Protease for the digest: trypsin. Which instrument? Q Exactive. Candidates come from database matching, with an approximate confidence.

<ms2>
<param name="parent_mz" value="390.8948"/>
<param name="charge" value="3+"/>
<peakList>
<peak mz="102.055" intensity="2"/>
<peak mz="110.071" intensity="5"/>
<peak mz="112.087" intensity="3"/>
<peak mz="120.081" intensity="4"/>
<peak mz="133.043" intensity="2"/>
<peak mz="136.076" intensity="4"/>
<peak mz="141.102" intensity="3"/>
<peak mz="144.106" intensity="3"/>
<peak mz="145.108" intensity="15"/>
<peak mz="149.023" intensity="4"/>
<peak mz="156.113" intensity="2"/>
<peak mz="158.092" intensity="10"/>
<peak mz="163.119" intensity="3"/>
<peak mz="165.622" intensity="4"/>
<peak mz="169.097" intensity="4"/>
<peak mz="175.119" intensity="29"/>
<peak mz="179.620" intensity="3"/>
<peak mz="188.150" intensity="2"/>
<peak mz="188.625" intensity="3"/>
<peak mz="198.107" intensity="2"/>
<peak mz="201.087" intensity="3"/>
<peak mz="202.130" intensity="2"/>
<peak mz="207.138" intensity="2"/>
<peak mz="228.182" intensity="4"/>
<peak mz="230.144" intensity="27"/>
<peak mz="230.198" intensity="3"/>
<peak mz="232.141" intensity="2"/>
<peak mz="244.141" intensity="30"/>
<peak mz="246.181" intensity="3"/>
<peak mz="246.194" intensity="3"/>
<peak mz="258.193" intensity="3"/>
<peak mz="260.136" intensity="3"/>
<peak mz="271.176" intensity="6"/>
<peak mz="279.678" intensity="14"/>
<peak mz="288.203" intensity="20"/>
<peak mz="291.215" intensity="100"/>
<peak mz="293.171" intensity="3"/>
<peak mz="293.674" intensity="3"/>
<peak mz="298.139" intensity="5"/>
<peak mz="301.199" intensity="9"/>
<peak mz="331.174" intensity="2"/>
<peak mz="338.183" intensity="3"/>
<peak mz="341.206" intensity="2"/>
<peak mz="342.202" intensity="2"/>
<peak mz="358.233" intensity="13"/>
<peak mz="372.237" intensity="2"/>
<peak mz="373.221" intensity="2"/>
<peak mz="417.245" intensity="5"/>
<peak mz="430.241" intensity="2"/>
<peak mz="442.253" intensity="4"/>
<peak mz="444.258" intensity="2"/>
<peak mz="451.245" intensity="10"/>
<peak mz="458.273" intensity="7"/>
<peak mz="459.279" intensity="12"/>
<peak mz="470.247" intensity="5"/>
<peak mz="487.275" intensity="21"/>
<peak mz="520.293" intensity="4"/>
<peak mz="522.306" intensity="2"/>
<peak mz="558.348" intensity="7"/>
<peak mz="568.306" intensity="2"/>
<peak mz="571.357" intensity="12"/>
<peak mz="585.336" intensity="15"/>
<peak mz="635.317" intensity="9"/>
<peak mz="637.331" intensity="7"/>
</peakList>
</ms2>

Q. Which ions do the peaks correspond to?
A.
244.14  b3++
175.12  y1
487.28  b3
288.20  y2
585.34  y5
145.11  intact tag
358.23  b2
459.28  a3
158.09  y1-NH3
271.18  y2-NH3
417.25  y3
298.14  PAE internal
470.25  b3-NH3
293.67  b4++
112.09  R-NH3 immonium
179.62  b2++
293.17  y5++
102.06  E immonium
568.31  y5-NH3
341.21  b2-NH3
342.20  b5++

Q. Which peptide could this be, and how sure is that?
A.
- [iTRAQ4plex]-RGEVPAELR - 99%